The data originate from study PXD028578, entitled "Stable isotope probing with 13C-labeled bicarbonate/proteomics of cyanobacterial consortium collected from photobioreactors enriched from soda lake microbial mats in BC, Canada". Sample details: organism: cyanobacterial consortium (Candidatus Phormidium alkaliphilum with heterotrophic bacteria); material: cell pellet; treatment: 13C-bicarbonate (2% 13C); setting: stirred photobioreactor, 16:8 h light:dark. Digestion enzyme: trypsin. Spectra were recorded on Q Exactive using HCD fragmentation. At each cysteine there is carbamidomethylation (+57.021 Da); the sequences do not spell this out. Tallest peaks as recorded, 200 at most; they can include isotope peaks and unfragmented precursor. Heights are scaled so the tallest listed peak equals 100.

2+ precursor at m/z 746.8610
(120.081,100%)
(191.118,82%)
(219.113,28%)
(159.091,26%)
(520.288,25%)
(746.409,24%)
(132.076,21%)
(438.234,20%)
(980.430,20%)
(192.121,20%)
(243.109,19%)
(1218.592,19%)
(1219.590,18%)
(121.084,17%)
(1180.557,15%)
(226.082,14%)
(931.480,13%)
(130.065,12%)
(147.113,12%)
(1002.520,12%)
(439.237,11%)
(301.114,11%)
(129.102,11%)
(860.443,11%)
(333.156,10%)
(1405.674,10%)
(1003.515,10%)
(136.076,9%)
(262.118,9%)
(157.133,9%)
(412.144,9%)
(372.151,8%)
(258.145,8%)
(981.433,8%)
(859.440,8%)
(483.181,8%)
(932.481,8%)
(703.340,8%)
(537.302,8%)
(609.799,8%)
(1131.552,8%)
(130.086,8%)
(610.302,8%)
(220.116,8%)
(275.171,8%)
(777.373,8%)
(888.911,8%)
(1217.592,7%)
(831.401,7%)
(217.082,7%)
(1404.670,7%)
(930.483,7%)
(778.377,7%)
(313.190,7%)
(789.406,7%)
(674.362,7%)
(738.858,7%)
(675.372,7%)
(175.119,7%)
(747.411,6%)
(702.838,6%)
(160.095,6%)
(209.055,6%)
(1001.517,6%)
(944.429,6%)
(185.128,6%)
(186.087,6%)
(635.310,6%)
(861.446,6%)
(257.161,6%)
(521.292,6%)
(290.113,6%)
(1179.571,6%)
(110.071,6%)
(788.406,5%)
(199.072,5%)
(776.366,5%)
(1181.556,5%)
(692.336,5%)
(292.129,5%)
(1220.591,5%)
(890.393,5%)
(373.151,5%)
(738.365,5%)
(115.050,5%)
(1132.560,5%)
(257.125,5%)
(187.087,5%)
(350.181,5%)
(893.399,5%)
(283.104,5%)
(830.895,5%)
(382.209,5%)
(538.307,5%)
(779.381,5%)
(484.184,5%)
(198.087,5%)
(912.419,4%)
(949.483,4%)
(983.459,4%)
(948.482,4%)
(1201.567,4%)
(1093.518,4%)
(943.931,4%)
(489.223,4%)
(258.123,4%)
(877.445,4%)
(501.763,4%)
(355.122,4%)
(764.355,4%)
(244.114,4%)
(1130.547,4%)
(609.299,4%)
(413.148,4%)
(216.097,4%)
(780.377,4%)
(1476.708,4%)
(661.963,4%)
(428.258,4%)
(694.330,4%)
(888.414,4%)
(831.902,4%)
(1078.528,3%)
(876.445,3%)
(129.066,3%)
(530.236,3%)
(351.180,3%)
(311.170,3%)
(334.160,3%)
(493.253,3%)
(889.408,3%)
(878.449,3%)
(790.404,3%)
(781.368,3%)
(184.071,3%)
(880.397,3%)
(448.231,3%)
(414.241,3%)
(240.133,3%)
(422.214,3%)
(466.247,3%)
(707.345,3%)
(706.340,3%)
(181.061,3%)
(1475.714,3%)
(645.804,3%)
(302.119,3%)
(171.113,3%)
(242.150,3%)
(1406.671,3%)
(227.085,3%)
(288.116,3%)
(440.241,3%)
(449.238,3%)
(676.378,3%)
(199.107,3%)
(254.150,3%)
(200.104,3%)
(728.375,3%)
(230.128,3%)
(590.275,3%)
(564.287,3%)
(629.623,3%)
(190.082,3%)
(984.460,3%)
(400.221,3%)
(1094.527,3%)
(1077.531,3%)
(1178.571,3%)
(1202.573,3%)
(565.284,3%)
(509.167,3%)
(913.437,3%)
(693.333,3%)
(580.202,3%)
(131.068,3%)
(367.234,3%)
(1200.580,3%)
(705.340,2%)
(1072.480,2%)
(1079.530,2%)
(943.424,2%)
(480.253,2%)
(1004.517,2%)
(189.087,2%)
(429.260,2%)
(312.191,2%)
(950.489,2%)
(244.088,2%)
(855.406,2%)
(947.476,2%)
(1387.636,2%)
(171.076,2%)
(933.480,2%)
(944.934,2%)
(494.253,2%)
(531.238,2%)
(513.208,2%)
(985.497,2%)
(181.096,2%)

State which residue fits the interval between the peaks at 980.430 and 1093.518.
A residue mass of 113.084, that of leucine or isoleucine (L/I), matches the observed gap of 113.088.

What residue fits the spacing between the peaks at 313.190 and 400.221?
Gap 87.031: serine (S), residue mass 87.032.

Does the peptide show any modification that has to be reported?
No, nothing to report.

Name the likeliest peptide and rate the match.
ALQSLSEEDPTFR
Confidence: probable

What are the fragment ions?
175.119 (y1) | 520.288 (y4) | 635.310 (y5) | 764.355 (y6) | 893.399 (y7) | 980.430 (y8) | 1093.518 (y9) | 1180.557 (y10) | 185.128 (b2) | 313.190 (b3) | 400.221 (b4) | 645.804 (y11-H2O++) | 1404.670 (y12-NH3) | 702.838 (y12-NH3++) | 382.209 (b4-H2O) | 157.133 (a2) | 120.081 (Imm-F) | 121.084 (Imm-F 13C) | 521.292 (y4 13C) | 703.340 (y12-NH3++ 13C) | 981.433 (y8 13C) | 1094.527 (y9 13C) | 1181.556 (y10 13C) | 1405.674 (y12-NH3 13C) | 1406.671 (y12-NH3 13C2)

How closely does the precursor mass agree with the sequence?
theoretical_mz=746.8675; error=-8.8 ppm.

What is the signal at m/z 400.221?
The m/z 400.221 peak is b4, meaning the first 4 residues (ALQS), charge 1+.